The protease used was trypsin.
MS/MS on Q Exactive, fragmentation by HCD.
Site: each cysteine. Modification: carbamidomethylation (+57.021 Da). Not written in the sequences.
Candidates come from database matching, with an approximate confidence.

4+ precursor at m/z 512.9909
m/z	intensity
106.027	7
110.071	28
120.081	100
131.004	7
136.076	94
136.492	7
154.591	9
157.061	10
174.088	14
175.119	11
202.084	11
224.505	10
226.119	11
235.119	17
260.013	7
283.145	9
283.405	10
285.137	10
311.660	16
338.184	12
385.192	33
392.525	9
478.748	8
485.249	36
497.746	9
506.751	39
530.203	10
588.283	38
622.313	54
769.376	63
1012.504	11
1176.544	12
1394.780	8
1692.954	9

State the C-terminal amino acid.
R (arginine).

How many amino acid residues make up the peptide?
It contains 16 residues.

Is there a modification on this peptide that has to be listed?
No, none.

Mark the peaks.
y1+ +R (175.119); y2+ +Y (338.184); y3+ +F (485.249); y4+ +H (622.313); y4++ (311.660); y5+ +F (769.376); y5++ (385.192); y8+ +GSV (1012.504); y8++ (506.751); y9++ +Y (588.283); y9+++ (392.525); b2+ +NS (202.084); y8-H2O++ (497.746); a2+ (174.088); internal PH (235.119); internal FH (285.137); imm H (110.071); imm F (120.081); imm Y (136.076)

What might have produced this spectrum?
NSPHQYFYGSVFHFYR (almost certain)

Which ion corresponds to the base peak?
The peak at m/z 120.081 comes from imm F, that is, the immonium ion of phenylalanine.

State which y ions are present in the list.
y1, y2, y3, y4, y5, y8 and y9.